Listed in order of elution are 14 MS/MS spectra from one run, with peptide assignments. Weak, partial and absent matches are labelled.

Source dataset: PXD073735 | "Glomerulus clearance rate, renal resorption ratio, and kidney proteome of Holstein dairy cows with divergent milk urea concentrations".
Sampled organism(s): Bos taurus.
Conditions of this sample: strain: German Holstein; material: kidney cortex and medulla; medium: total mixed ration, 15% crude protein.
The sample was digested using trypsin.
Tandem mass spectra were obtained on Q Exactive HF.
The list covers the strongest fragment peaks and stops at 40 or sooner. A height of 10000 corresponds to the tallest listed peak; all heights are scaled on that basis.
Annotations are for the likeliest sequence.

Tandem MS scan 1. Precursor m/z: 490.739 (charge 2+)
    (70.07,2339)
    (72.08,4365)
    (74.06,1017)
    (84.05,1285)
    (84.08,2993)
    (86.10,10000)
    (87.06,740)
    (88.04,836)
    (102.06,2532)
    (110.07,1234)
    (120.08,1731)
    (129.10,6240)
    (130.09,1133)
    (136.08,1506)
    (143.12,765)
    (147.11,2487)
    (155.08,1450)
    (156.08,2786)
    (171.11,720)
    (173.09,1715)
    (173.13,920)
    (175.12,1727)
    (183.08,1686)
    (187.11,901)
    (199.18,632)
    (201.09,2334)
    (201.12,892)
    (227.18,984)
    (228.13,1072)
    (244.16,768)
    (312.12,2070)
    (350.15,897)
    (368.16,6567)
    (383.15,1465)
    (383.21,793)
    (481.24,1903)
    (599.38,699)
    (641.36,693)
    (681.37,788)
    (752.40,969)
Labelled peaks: y1 +H 156.08, y3 +PD 368.16, y4 +I 481.24, b2 +EA 201.09, y3-H2O 350.15, b2-H2O 183.08, b3-H2O 312.12, b4-H2O 383.15, a1 102.06, a2 173.09, int. AV-CO 143.12, int. AV 171.11, imm. P 70.07, imm. V 72.08, imm. E-H2O 84.05, imm. L/I 86.10, imm. D 88.04, imm. H 110.07
Leading candidate: EAEAVIPDH
Certainty: confident, 98%
Modifications: none
Order not shown by the fragments: E1-A2, E3-V5, P7-D8

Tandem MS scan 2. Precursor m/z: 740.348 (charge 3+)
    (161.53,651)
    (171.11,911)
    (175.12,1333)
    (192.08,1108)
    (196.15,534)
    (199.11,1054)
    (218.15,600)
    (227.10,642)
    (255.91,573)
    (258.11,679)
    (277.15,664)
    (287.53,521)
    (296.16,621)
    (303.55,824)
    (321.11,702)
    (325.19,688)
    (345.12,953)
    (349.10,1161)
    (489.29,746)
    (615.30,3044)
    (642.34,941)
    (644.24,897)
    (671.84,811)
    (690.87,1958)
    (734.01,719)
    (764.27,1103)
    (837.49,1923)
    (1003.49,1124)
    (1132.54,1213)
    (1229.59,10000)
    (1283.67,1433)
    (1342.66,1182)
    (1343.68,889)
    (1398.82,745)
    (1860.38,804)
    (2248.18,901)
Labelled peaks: y1 +R 175.12, y3 +WK 489.29, y7 1003.49, y8 +E 1132.54, y9 +P 1229.59, y9²⁺ 615.30, y10 +L 1342.66, y10²⁺ 671.84, b2 +C(+71.04)C(+71.04) 349.10, b7 764.27, a2 321.11, int. PE-CO 199.11, int. PE 227.10
Leading candidate: C(+71.04)C(+71.04)TGGEALLPEEQEQWKR
Certainty: fairly confident, 90%
Modifications: propionamide on C1 and propionamide on C2
Source protein: Acyl-coenzyme A synthetase ACSM1, mitochondrial (ACSM1, Q9BEA2)
Position in protein: 340-357
Order not shown by the fragments: T3-A7, E12-Q15, W16-K17

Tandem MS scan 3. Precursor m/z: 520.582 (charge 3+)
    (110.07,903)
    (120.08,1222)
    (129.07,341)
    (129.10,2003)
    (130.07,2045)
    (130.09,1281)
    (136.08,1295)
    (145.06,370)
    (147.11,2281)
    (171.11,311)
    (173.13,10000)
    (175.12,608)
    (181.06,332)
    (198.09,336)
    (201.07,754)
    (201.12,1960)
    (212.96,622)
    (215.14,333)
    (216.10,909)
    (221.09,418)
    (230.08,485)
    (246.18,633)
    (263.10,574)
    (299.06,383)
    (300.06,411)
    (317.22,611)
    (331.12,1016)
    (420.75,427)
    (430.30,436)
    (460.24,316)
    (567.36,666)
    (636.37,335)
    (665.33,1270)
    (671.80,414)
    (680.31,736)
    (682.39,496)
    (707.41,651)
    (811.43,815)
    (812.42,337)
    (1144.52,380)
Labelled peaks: y1 +K 147.11, y2 +V 246.18, y3 +A 317.22, y4 +L 430.30, y5 +H 567.36, y6 +D 682.39, y7 +E 811.43, y9 +DW(+31.99) 1144.52, y11²⁺ +TN 680.31, b2 +SL 201.12, y1-H2O 129.10, y1-NH3 130.09, y11-NH3²⁺ 671.80, a2 173.13, int. AV 171.11, int. TN-H2O 198.09, int. LT 215.14, int. TN 216.10, int. ND 230.08, int. TND 331.12, imm. H 110.07
Leading candidate: SLTNDW(+31.99)EDHLAVK
Certainty: fairly confident, 85%
Modifications: dioxidation on W6
Order not shown by the fragments: S1-L2, T3-N4, D5-W6

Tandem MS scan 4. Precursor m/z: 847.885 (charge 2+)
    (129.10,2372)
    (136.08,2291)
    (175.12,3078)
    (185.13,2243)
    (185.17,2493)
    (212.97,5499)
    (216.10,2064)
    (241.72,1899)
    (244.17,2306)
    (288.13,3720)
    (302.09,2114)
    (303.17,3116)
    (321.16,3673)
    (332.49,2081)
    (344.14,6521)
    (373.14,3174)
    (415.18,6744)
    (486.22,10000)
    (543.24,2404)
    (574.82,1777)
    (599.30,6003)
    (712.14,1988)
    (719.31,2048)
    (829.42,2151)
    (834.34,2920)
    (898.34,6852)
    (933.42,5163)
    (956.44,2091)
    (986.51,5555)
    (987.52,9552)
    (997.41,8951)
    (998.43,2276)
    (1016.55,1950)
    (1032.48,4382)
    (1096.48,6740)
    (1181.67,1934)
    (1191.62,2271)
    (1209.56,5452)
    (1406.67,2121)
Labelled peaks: y2 +C(+71.04)K 321.16, y8 898.34, y9 +V 997.41, y10 +V 1096.48, y11 +L 1209.56, b3 +DDI 344.14, b4 +A 415.18, b5 +A 486.22, b6 +L 599.30, y1-H2O 129.10, y7-CH4SO 719.31, y8-CH4SO 834.34, y10-CH4SO 1032.48, int. IA 185.13
Leading candidate: DDIAALVVDNGSGM(+15.99)C(+71.04)K
Certainty: fairly confident, 90%
Modifications: oxidation on M14 and propionamide on C15
Source protein: Actin, cytoplasmic 1 (ACTB, P60712)
Position in protein: 3-18
Order not shown by the fragments: D1-I3, D9-M14, C15-K16

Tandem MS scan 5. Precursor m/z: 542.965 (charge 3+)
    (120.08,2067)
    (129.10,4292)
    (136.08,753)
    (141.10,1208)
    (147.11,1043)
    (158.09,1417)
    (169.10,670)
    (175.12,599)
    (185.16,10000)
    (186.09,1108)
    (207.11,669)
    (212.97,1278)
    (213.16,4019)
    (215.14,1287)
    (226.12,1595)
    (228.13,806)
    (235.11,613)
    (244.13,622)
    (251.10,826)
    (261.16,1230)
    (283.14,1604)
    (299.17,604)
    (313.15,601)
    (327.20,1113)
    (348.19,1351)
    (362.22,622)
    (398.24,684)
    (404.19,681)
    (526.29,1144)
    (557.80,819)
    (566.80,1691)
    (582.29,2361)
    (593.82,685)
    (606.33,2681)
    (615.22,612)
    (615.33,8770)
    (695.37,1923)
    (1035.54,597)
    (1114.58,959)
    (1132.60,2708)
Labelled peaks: y1 +K 147.11, y2 +N 261.16, y3 +S 348.19, y5 +SF 582.29, y6 +I 695.37, y10 1035.54, y11 +P 1132.60, y11²⁺ 566.80, y12²⁺ +P 615.33, b2 +VL 213.16, b3 +N 327.20, b4 +A 398.24, y1-H2O 129.10, y2-NH3 244.13, y5-NH3²⁺ 283.14, y11-H2O 1114.58, y11-H2O²⁺ 557.80, y12-H2O²⁺ 606.33, a2 185.16, int. AP-CO 141.10, int. NA-CO 158.09, int. AP 169.10, int. NA 186.09, int. SF-CO 207.11, int. LN 228.13, int. SF 235.11, int. LNA 299.17, imm. F 120.08
Leading candidate: VLNAPPGT(-18.01)SLISFSNK
Certainty: tentative, 55%
Alternatives: VLNAPPGTS(-18.01)LISFSNK (doubtful, 35%)
Localization is not certain.
Source protein: Alanine--glyoxylate aminotransferase (AGXT, A7MBF1)
Position in protein: 232-247

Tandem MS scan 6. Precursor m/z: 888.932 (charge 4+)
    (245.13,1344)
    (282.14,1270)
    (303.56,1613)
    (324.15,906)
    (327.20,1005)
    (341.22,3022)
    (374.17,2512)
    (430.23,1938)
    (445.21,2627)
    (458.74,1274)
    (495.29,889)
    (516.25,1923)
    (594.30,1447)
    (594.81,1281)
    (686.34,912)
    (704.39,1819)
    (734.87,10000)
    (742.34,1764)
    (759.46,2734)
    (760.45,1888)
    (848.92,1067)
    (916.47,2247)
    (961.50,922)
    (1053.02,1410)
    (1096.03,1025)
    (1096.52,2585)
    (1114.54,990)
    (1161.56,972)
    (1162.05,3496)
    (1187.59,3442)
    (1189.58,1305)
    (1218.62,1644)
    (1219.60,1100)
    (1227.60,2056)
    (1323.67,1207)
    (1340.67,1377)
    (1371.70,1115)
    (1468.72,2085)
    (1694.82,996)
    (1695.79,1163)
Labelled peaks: y6 704.39, y8 +PD 916.47, y8²⁺ 458.74, y11 +PSS 1187.59, y11²⁺ 594.30, y13²⁺ +PS 686.34, y14 +P 1468.72, y14²⁺ 734.87, y16 +PE 1694.82, y22²⁺ 1162.05, b3 +QVV 327.20, b12 1227.60, b13 +L 1340.67, y21-H2O²⁺ 1096.52, b5-H2O 495.29, int. PF 245.13, int. PPS 282.14, int. PEP 324.15, int. PFE 374.17, int. PFEA 445.21, int. PFEAA 516.25
Leading candidate: QVVSVVQDEDAGLPFEAAPEPPSPSSPDSVTELR at M+3
Certainty: leaning, 75%
Alternatives: QVVSVVQ(+0.98)DEDAGLPFEAAPEPPSPSSPDSVTELR at M+2 (doubtful, 10%)
The 1 Da shift has two readings: isotope or deamidation.
Source protein: Protein Niban 2 (NIBAN2, A0AAA9RW37)
Position in protein: 760-793

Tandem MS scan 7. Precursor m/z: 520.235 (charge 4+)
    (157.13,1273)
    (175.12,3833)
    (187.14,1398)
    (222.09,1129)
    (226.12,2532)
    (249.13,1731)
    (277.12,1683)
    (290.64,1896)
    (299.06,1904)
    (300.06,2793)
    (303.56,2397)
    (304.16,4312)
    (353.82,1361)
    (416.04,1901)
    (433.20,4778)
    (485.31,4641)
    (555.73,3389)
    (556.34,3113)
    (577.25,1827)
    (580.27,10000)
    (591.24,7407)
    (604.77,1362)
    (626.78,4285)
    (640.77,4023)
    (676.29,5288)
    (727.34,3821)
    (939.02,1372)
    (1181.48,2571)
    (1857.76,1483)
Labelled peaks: y1 +R 175.12, y2 +E 304.16, y3 +E 433.20, y4 +F 580.27, y4²⁺ 290.64
Leading candidate: C(+71.04)YTQGLSAQVMEDFEER at M+1
Certainty: fairly confident, 90%
Modifications: propionamide on C1
Source protein: Fraser extracellular matrix complex subunit 1 (FRAS1, F1N740)
Position in protein: 2953-2969
Order not shown by the fragments: C1-D13

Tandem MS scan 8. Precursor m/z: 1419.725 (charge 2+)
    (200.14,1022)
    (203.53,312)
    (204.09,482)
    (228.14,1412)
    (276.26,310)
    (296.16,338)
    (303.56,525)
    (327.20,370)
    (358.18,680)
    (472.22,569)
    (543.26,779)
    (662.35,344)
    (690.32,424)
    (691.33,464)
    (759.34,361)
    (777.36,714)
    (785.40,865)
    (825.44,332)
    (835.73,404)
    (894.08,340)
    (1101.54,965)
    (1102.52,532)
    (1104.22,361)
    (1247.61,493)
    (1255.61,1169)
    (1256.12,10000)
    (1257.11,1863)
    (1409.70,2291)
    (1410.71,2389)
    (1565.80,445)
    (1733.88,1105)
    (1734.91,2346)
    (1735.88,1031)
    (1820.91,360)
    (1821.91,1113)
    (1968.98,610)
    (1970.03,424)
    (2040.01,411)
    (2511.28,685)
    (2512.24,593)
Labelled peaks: y6 785.40, y12 1409.70, y14 +GV 1565.80, y16 +PA 1733.88, y17 +S 1820.91, y23²⁺ 1255.61, b2 +NI 228.14, b3 +V 327.20, b14-NH3 1410.71, b18-H2O 1821.91, a2 200.14, int. PPY 358.18, int. PPYN 472.22, int. PPYNA 543.26, int. PPYNAF 690.32, int. PPYNAF iso1 691.33
Leading candidate: NIVPPYNAFSPAGVPEGELVYVNYAR at M+2
Certainty: leaning, 70%
Alternatives: NIVPPYN(+0.98)AFSPAGVPEGELVYVNYAR at M+1 (doubtful, 20%)
The 1 Da shift has two readings: isotope or deamidation.
Source protein: N-acetylated-alpha-linked acidic dipeptidase 2 (NAALAD2, A0AAA9TAD7)
Position in protein: 146-171

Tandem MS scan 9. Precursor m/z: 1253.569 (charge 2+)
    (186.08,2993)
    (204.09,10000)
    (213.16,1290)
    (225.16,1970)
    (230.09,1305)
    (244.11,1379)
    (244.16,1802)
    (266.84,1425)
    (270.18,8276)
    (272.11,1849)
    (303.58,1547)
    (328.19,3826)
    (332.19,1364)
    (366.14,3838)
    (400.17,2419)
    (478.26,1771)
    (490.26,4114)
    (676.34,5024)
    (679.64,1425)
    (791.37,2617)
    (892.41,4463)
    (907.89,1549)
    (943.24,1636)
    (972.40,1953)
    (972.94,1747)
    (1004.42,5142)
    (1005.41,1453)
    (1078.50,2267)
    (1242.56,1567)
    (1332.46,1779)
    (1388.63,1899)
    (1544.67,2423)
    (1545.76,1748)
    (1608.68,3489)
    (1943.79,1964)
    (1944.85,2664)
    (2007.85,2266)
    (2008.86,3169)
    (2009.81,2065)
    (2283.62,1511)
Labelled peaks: y3 +NAK 332.19, y5 +GT 490.26, y6 +W 676.34, y7 +D 791.37, y8 +T 892.41, y9 +W 1078.50, y13 1608.68, y16 +PC(+71.04)Q 2007.85, y16²⁺ 1004.42, b3 +GIV 270.18, y13-CH4SO 1544.67, int. VLD 328.19, int. PC(+71.04)Q 400.17, y16 iso1 2008.86
Leading candidate: GIVLDPC(+71.04)QGYM(+15.99)YWTDWGTNAK at M+1
Certainty: fairly confident, 90%
Modifications: propionamide on C7 and oxidation on M11
Source protein: Low-density lipoprotein receptor-related protein 2 (LRP2, F1N6H1)
Position in protein: 2507-2527
Order not shown by the fragments: G1-V3, L4-D5, P6-Q8, G9-Y12, G17-T18, N19-K21

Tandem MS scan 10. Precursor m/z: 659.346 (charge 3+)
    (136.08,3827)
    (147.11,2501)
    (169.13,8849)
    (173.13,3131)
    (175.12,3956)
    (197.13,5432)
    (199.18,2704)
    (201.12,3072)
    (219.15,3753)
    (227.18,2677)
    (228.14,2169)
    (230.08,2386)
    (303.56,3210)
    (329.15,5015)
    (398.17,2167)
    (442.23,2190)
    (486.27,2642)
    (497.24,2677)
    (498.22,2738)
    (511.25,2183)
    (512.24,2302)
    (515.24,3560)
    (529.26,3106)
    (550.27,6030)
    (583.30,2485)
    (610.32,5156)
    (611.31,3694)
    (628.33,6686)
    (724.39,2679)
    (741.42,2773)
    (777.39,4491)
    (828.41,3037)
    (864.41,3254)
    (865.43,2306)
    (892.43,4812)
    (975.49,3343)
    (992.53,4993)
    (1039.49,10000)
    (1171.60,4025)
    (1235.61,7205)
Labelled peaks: y1 +K 147.11, y4 +M(+15.99)QQ 550.27, y6 +NL 777.39, y7 +D 892.43, y8 +F 1039.49, y10 +PV 1235.61, y12²⁺ +VL 724.39, b2 +IS 201.12, b5 +VN(+0.98)N 529.26, b6 +V 628.33, b7 +L 741.42, y4-CH4SO 486.27, y8-CH4SO 975.49, b5-H2O 511.25, b5-NH3 512.24, b6-H2O 610.32, b6-NH3 611.31, a2 173.13, int. PV-CO 169.13, int. PV 197.13, int. NL 228.14, int. N(+0.98)N 230.08, int. VN(+0.98)N 329.15, int. N(+0.98)NVL 442.23
Leading candidate: ISVN(+0.98)NVLPVFDNLM(+15.99)QQK
Certainty: tentative, 55%
Alternatives: ISVNN(+0.98)VLPVFDNLM(+15.99)QQK (tentative, 40%)
Localization is not certain.

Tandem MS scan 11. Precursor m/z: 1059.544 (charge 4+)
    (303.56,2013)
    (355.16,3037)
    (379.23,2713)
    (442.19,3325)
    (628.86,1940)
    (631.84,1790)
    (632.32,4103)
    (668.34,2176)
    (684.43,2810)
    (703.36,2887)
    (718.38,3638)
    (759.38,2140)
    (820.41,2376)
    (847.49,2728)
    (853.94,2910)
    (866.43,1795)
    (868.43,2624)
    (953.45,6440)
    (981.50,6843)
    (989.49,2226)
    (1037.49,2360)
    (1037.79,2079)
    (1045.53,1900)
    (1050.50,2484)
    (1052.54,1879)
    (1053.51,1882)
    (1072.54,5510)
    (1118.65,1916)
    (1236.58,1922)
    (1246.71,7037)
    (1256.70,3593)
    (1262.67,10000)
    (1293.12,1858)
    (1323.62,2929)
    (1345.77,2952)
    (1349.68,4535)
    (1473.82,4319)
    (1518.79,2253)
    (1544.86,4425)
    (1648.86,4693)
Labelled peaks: y6 632.32, y7 +A 703.36, y8 +Y 866.43, y9 +S 953.45, y10 +V 1052.54, y12 +PL 1262.67, y12²⁺ 631.84, y13 +S 1349.68, y20²⁺ 1072.54, y25²⁺ 1293.12, b8 868.43, b9 +L 981.50, b12²⁺ +PEQ 668.34, b15 +LSL 1648.86, b20²⁺ 1045.53, b14-NH3 1518.79, b14-H2O²⁺ 759.38, int. PEQ 355.16, int. PPAI 379.23, int. PGSAE 442.19
Leading candidate: FLDVHGAQLPEQLSLPGSAEPPAIC(+71.04)EISPLVSYAGEGLEK at M+2
Certainty: fairly confident, 90%
Modifications: propionamide on C25
Source protein: UDP-N-acetylhexosamine pyrophosphorylase-like protein 1 (UAP1L1, A0AAA9TI64)
Position in protein: 467-506
Order not shown by the fragments: F1-Q8, P10-Q12, L13-L15, P16-E20, P21-I27, P29-L30, G35-K40

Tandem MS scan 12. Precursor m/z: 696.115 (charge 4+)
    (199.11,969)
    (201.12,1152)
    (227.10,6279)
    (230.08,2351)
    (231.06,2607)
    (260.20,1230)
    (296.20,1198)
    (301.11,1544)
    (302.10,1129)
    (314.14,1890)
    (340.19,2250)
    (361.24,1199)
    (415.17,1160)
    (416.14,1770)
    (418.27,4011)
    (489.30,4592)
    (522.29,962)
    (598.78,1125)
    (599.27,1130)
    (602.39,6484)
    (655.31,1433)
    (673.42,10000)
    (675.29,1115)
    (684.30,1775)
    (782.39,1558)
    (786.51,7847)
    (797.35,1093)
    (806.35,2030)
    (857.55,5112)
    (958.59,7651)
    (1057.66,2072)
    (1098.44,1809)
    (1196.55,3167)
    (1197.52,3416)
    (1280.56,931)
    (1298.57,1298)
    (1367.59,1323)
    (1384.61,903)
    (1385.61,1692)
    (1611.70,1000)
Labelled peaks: y2 +LK 260.20, y3 +T 361.24, y4 +G 418.27, y5 +A 489.30, y6 +I 602.39, y7 +A 673.42, y8 +L 786.51, y9 +A 857.55, y10 +T 958.59, y11 +V 1057.66, b2 +ND 230.08, b3 +A 301.11, b4 +N(+0.98) 416.14, b10 1098.44, b11 +V 1197.52, b12 +T 1298.57, b13 +S 1385.61, b15 +PE 1611.70, b15²⁺ 806.35, y4-NH3²⁺ 201.12, b12-H2O 1280.56, b13-H2O 1367.59, b13-H2O²⁺ 684.30, b15-H2O²⁺ 797.35, int. PE-CO 199.11, int. PE 227.10, int. DAN(+0.98) 302.10, int. SPE 314.14, int. PEI 340.19
Leading candidate: NDAN(+0.98)PETHAFVTSPEIVTALAIAGTLK
Certainty: tentative, 50%
Alternatives: N(+0.98)DANPETHAFVTSPEIVTALAIAGTLK (tentative, 50%)
Localization is not certain.
Source protein: Aconitate hydratase, mitochondrial (ACO2, P20004)
Position in protein: 480-506

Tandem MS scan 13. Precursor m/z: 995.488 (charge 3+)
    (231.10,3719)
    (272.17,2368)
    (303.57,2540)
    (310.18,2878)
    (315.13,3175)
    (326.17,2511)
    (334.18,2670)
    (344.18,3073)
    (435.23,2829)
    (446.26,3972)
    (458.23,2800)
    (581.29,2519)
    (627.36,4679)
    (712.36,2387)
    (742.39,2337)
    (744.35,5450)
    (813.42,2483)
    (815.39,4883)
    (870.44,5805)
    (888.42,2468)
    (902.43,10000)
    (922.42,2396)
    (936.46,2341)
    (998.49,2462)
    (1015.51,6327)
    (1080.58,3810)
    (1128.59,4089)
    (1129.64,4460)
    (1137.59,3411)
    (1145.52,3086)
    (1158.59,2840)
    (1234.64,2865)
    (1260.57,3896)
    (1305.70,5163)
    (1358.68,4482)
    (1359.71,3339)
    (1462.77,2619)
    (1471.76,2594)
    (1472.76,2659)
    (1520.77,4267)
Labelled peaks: y2 +YK 310.18, y4 +QE(+14.02) 581.29, y5 +Y 744.35, y6 +A 815.39, y7 +S 902.43, y8 +L 1015.51, y9 +I 1128.59, y11 +TE 1358.68, y12 +I 1471.76, b3 +AQD 315.13, b11 1145.52, b12 +D 1260.57, y3-H2O 435.23, b10-H2O 998.49, int. TE 231.10, int. TLE-H2O 326.17, int. TLE 344.18, y12 iso1 1472.76
Leading candidate: AQDLGDTTTLEDPGVITEILSAYQE(+14.02)YK
Certainty: tentative, 40%

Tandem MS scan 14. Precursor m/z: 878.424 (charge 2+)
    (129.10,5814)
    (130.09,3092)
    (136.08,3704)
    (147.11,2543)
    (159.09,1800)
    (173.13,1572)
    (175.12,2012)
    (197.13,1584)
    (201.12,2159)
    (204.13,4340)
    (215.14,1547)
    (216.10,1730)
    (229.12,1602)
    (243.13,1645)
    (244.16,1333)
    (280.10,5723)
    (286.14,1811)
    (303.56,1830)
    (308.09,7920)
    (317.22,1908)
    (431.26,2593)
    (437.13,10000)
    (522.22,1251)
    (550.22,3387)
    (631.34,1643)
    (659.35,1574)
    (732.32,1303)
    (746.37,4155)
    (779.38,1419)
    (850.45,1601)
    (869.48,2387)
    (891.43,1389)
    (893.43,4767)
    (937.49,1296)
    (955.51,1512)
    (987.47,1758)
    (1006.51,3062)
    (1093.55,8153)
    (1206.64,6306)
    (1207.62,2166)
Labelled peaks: y1 +K 147.11, y2 +G 204.13, y3 +L 317.22, y4 +N 431.26, y6 +AE 631.34, y7 +D 746.37, y8 +F 893.43, y9 +L 1006.51, y10 +S 1093.55, y11 +L 1206.64, b3 +C(+47.98)GV 308.09, b4 +E 437.13, b5 +I 550.22, y1-H2O 129.10, y1-NH3 130.09, b7-H2O 732.32, a3 280.10, a5 522.22, int. LS-CO 173.13, int. LS 201.12, int. EI-CO 215.14, int. VE 229.12, int. EI 243.13, int. GVE 286.14
Leading candidate: C(+47.98)GVEILSLFDAENLGK
Certainty: fairly confident, 85%
Modifications: trioxidation on C1
Source protein: Long-chain-fatty-acid--CoA ligase (ACSL5, A0AAA9U1A1)
Position in protein: 259-274
Order not shown by the fragments: C1-V3, A11-E12